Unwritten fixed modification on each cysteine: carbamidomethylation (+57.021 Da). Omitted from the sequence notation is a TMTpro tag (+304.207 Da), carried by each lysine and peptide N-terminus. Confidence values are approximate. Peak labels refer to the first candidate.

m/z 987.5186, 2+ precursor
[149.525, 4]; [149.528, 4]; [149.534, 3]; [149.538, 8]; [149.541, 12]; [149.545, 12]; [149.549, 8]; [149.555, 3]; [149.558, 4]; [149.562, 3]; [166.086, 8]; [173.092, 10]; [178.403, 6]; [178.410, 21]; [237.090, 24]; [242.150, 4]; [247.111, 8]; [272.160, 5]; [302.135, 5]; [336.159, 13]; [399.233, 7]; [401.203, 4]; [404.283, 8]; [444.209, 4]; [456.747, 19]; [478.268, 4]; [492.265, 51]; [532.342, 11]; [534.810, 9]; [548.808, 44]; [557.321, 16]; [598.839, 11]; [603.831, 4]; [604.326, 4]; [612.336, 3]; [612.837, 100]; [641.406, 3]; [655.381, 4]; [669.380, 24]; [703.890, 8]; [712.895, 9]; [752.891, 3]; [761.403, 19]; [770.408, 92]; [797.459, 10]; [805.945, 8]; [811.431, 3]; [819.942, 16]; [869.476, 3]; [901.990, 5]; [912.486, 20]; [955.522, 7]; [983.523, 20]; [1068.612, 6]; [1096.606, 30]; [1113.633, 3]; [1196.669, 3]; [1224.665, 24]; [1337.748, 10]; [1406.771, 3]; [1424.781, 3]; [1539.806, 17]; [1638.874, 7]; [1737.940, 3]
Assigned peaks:
* 237.090 = y(2)
* 336.159 = y(3)
* 404.283 = b(1)
* 532.342 = b(2)
* 797.459 = b(4)
* 912.486 = b(5)
* 983.523 = b(6)
* 1096.606 = b(7)
* 548.808 = b(7)^2
* 1224.665 = b(8)
* 612.837 = b(8)^2
* 1337.748 = b(9)
* 669.380 = b(9)^2
* 1424.781 = b(10)
* 712.895 = b(10)^2
* 1539.806 = b(11)
* 770.408 = b(11)^2
* 1638.874 = b(12)
* 819.942 = b(12)^2
* 1737.940 = b(13)
* 869.476 = b(13)^2
* 173.092 = y(2)-64
* 272.160 = y(3)-64
* 603.831 = b(8)-18^2
* 604.326 = b(8)-17^2
* 1406.771 = b(10)-18
* 703.890 = b(10)-18^2
* 761.403 = b(11)-18^2
* 811.431 = b(12)-17^2
* 641.406 = a(3)
* 955.522 = a(6)
* 1068.612 = a(7)
* 1196.669 = a(8)
* 242.150 = internal LQ
* 247.111 = internal VM[+15.9949]
* 302.135 = internal SDV
* 401.203 = internal SDVV
* 444.209 = internal QISD
Best candidate: VQHQDALQISDVVM[+15.9949]A - near certain, 99%
Chemical formula: C78[13C]7H141N21[15N]2O28S
Monoisotopic mass: 1973.0213 Da
Mass error: +0.7 ppm
Intensity explained: 71%
Backbone bonds with an ion: 12 of 14
Taxon: Homo sapiens
Peptide ends: one end was not made by the enzyme
Stretches of unproven order: H3-Q4, M14-A15

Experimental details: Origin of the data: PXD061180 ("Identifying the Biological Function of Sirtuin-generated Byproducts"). The sample comes from Homo sapiens. The sample: strain: HCT116; material: cell lysate; extract: soluble fraction after 48-58 °C heat gradient; multiplexed treatments: water control, O-acetyl-ADP-ribose, ADP-ribose, nicotinamide, NAD, AMP (1 mM each). Digestion: trypsin. Acquisition: HCD on Orbitrap Fusion Lumos.